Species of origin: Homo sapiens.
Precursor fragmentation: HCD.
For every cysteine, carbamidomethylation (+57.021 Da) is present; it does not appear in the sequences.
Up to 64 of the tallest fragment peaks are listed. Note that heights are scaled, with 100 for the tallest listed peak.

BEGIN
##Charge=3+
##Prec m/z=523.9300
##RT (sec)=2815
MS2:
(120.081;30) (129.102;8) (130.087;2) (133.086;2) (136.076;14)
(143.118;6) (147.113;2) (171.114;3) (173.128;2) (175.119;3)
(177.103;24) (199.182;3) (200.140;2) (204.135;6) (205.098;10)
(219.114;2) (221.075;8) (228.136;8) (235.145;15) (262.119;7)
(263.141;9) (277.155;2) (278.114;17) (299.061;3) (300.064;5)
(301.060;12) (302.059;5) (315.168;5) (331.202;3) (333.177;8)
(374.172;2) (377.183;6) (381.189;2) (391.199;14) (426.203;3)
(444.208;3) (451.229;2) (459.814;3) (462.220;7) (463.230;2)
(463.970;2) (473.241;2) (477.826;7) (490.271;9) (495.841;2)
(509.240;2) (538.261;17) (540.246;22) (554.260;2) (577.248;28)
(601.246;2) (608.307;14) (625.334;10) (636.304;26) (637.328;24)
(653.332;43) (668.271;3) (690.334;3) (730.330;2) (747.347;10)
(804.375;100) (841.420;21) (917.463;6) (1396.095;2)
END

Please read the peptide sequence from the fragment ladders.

Neutral precursor mass: 1568.768 Da, from m/z 523.9300 at charge 3+.

y series from the C-terminal end, starting value H2O + H+ (19.018):
y1 147.113: +128.095 = K
y2 204.135: +57.022 = G
y3 333.177: +129.042 = E
y4 462.220: +129.043 = E
y5 577.248: +115.028 = D
y6 690.334: +113.086 = L/I
y7 747.347: +57.013 = G
y8 804.375: +57.028 = G
y9 917.463: +113.088 = L/I
Subtracting the last y ion from MH+: 652.31 = a stretch that the mass alone does not identify

Start at 1.007 (a proton) and follow the b series from the N-terminus:
b2 263.141: +262.134 = perhaps V + Y (order unknown)
b3 426.203: +163.062 = Y
b4 540.246: +114.043 = N
b5 653.332: +113.086 = L/I

Result: (262.134 Da)YNLLGGLDEEGK, incomplete where a mass is shown. L stands for leucine or isoleucine, which have the same mass.

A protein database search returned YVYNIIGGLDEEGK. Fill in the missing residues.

262.134: YV, 262.132 by calculation
The whole peptide comes to 1568.772 Da, against 1568.768 measured.

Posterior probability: 0.90
Peak annotations: 147.113: y1 +K; 204.135: y2 +G; 333.177: y3 +E; 462.220: y4 +E; 577.248: y5 +D; 690.334: y6 +L; 747.347: y7 +G; 804.375: y8 +G; 917.463: y9 +I; 263.141: b2 +YV; 426.203: b3 +Y; 540.246: b4 +N; 653.332: b5 +I; 129.102: y1-H2O; 130.087: y1-NH3; 315.168: y3-H2O; 444.208: y4-H2O; 730.330: y7-NH3; 636.304: b5-NH3; 235.145: a2; 625.334: a5; 143.118: internal IG-CO; 171.114: internal IG; 200.140: internal NI-CO; 228.136: internal NI; 278.114: internal YN; 377.183: internal VYN; 391.199: internal YNI; 490.271: internal VYNI; 136.076: imm(Y)